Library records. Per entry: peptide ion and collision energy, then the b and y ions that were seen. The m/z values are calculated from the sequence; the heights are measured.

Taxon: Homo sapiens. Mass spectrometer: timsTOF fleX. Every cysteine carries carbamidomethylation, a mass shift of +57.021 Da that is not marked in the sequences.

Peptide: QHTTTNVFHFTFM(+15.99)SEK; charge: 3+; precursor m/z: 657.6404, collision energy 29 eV
• [510.223, 45] y4
• [657.291, 76] y5
• [657.815, 70] b11++
• [758.339, 70] y6
• [848.383, 62] b14++
• [853.398, 100] y14++
• [905.407, 58] y7
• [912.904, 57] b15++

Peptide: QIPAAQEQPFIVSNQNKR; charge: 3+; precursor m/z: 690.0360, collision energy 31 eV
• [545.315, 17] y4
• [746.390, 24] y6
• [845.459, 55] y7
• [913.979, 100] y16++
• [1459.765, 34] y12

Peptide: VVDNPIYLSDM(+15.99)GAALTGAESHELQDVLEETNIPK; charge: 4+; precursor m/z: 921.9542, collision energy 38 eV
• [428.214, 100] b4
• [471.293, 57] y4
• [525.267, 56] b5
• [638.351, 14] b6
• [643.335, 91] y11++
• [701.383, 65] y6
• [830.425, 37] y7
• [943.509, 36] y8
• [1001.530, 59] b9
• [1004.995, 60] y18++
• [1055.519, 65] y19++
• [1112.061, 57] y20++
• [1147.579, 12] y21++
• [1157.605, 56] y10
• [1211.608, 62] y23++
• [1264.602, 43] b24++
• [1285.663, 57] y11
• [1371.650, 67] b26++
• [1442.698, 79] y27++

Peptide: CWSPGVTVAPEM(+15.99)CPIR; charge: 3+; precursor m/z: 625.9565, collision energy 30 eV
• [434.149, 7] b3
• [459.712, 50] y7++
• [495.231, 74] y8++
• [545.286, 45] y4
• [588.224, 18] b5
• [687.292, 69] b6
• [692.322, 100] y5
• [788.340, 49] b7
• [821.364, 42] y6
• [918.417, 65] y7
• [958.445, 7] b9
• [989.454, 40] y8
• [1088.523, 26] y9
• [1189.570, 43] y10

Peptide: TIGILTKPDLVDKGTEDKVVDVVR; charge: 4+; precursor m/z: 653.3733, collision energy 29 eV
• [272.160, 62] b3
• [294.179, 43] y5++
• [385.245, 31] b4
• [465.274, 62] y8++
• [488.283, 58] y4
• [498.329, 25] b5
• [587.351, 55] y5
• [599.376, 20] b6
• [608.830, 47] y11++
• [672.878, 58] y12++
• [686.420, 49] y6
• [730.391, 100] y13++
• [836.467, 31] y15++
• [929.541, 35] y8
• [942.507, 56] y17++
• [963.033, 51] b18++
• [1006.555, 60] y18++
• [1057.079, 45] y19++

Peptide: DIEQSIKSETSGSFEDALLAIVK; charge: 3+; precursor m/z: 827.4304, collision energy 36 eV
• [358.161, 46] b3
• [430.302, 31] y4
• [543.386, 75] y5
• [559.826, 56] y10++
• [573.251, 42] b5
• [609.796, 89] b11++
• [656.471, 97] y6
• [686.336, 39] b6
• [727.508, 28] y7
• [790.414, 30] y15++
• [842.535, 9] y8
• [877.392, 66] b16++
• [897.978, 52] y17++
• [971.577, 17] y9
• [1025.994, 45] b19++
• [1030.505, 43] b9
• [1061.513, 16] b20++
• [1062.065, 30] y20++
• [1126.586, 100] y21++
• [1205.678, 7] y11
• [1262.699, 27] y12
• [1349.731, 58] y13

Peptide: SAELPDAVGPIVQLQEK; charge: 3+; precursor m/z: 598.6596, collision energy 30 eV
• [506.295, 74] y9++
• [517.298, 57] y4
• [645.357, 22] y5
• [684.320, 46] b7
• [697.388, 69] y13++
• [744.425, 21] y6
• [753.930, 100] y14++
• [840.410, 47] b9
• [954.562, 10] y8
• [1011.583, 62] y9
• [1110.652, 29] y10

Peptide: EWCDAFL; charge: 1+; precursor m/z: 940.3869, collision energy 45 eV
• [279.170, 20] y2
• [316.129, 13] b2
• [476.160, 17] b3
• [591.187, 28] b4
• [625.265, 36] y5
• [662.224, 100] b5
• [809.292, 95] b6
• [811.344, 14] y6

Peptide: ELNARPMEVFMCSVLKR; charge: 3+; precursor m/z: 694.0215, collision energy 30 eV
• [447.238, 47] y7++
• [471.229, 92] b8++
• [520.763, 70] b9++
• [570.307, 66] y9++
• [602.398, 61] y5
• [739.833, 75] b12++
• [862.444, 58] y14++
• [893.470, 36] y7
• [919.465, 100] y15++
• [1040.519, 33] b9
• [1187.588, 31] b10